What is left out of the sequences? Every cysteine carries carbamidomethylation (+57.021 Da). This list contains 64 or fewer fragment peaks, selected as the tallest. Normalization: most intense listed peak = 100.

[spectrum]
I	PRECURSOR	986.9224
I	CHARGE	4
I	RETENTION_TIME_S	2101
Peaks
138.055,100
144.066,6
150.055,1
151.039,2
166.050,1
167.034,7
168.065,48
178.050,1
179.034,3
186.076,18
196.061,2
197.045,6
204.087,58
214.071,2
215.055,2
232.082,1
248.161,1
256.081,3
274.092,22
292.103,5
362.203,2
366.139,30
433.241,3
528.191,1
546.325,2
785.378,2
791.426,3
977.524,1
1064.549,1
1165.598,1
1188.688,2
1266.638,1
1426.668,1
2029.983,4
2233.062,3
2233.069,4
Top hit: VKDFN(+1913.68)CTTSSVSSALANTK at M+1 (confidence 90%)
Modifications: an N-glycan of composition HexNAc4Hex5NeuAc1 on N5
Calculated mass: 3942.6556 Da
Bonds covered: 10 of 18
Organism: Equus caballus
Neutral mass: 3943.660 Da (M+1 peak)
Residues whose order the peaks leave open: V1-N5, S10-V11, S12-A14, T18-K19
Peak identities: 248.161: y2 | 362.203: y3 | 433.241: y4 | 546.325: y5 | 791.426: y8 | 977.524: y10 | 1064.549: y11 | 1165.598: y12 | 1266.638: y13 | 1426.668: y14 | 138.055: HexNAc fragment | 144.066: HexNAc fragment | 168.065: HexNAc-2H2O | 186.076: HexNAc-H2O | 204.087: HexNAc | 274.092: NeuAc-H2O | 292.103: NeuAc | 366.139: HexHexNAc | 528.191: Hex2HexNAc | 2029.983: Y0 | 2233.062: Y1

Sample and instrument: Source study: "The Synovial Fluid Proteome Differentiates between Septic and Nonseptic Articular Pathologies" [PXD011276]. Biological source: Equus caballus. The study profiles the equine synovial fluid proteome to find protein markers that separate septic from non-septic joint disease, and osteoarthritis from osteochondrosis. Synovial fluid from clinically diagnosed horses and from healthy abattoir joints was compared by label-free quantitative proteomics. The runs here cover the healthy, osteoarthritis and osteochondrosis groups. Sample details: material: synovial fluid; health: osteochondrosis; extract: ProteoMiner low-abundance protein enrichment, on-bead tryptic digest. The sample was digested using trypsin. MS instrument: Q Exactive.